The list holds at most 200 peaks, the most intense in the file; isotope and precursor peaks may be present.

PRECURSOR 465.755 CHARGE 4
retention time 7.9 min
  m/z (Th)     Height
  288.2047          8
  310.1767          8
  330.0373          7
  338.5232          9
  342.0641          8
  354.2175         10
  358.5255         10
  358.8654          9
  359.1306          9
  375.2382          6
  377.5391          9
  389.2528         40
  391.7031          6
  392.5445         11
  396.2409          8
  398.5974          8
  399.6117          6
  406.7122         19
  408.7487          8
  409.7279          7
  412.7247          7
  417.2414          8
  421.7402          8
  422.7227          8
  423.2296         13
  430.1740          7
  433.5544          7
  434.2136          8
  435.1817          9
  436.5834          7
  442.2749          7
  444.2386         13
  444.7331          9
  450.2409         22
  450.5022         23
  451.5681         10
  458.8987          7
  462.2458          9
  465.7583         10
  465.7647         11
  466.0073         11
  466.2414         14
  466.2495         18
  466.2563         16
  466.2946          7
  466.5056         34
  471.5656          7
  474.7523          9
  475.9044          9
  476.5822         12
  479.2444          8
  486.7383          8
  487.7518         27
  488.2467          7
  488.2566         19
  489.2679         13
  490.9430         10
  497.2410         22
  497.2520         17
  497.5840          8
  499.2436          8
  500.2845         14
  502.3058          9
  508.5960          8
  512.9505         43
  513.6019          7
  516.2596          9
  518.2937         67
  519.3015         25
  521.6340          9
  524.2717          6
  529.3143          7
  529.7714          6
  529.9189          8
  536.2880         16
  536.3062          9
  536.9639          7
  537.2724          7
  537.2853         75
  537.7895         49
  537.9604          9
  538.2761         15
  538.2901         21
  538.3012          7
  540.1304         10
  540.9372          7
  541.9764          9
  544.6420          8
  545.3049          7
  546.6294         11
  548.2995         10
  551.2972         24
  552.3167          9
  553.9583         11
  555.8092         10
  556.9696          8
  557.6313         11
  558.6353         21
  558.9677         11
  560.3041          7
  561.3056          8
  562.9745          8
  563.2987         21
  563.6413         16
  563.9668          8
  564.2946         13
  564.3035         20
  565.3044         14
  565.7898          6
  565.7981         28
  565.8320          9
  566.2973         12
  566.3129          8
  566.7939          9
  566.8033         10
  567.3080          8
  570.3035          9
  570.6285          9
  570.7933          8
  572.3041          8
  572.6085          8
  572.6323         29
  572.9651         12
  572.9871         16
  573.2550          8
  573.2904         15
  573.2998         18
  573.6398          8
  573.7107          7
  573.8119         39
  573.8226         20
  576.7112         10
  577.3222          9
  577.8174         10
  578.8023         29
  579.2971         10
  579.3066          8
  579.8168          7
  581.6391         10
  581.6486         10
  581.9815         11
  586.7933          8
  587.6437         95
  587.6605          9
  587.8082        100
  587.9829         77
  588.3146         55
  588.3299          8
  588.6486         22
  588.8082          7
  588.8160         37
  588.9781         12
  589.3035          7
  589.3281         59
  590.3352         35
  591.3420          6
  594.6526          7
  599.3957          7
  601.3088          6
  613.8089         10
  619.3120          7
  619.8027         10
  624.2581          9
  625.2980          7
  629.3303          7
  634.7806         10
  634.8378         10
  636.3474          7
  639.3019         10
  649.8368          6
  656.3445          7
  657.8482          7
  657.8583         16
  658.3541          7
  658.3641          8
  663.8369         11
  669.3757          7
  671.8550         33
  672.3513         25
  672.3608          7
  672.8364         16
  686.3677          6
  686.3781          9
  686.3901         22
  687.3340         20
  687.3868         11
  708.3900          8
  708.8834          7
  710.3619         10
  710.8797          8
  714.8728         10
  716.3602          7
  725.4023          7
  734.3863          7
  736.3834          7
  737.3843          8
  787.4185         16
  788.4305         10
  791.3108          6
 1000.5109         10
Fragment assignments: 389.2528 y3 +LRT, 518.2937 y4 +E, 589.3281 y5 +A, 686.3781 y6 +P, 564.2946 y10^2, 512.9505 y13^3 +PRR, 558.6353 y14^3 +H, 587.6437 y15^3 +S, 577.3222 b5, 537.2853 b9^2, 358.5255 b9^3, 587.8082 b10^2 +T, 671.8550 b12^2 +PA, 736.3834 b13^2 +E, 500.2845 y4-H2O, 572.3041 y5-NH3, 578.8023 b10-H2O^2, 519.3015 y4 isotope, 537.7895 b9^2 isotope, 538.2901 b9^2 2nd isotope, 558.9677 y14^3 isotope, 579.3066 b10-H2O^2 isotope, 587.9829 y15^3 isotope, 588.3146 y15^3 2nd isotope, 588.6486 y15^3 3rd isotope, 590.3352 y5 isotope, 591.3420 y5 2nd isotope, 672.3513 b12^2 isotope, 672.3608 b12^2 isotope
Call: VSHPRRQPDTPAELRT
ID confidence: 99%
Modifications: none | Molecular formula: C78H130N28O25 | Share of listed intensity explained: 35% | Bond coverage: 10 of 15 | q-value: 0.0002 | Protein match: Maleylacetoacetate isomerase (Gstz1, Q9WVL0) | Location: 201-216 | Species: Mus musculus | Precursor neutral mass: 1858.991 Da

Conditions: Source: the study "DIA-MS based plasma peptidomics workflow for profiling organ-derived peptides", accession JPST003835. Taxonomy: Mus musculus. The sample: material: liver; extract: endogenous peptide extract. No enzymatic digestion preceded the measurement of these peptides. Instrument = timsTOF HT.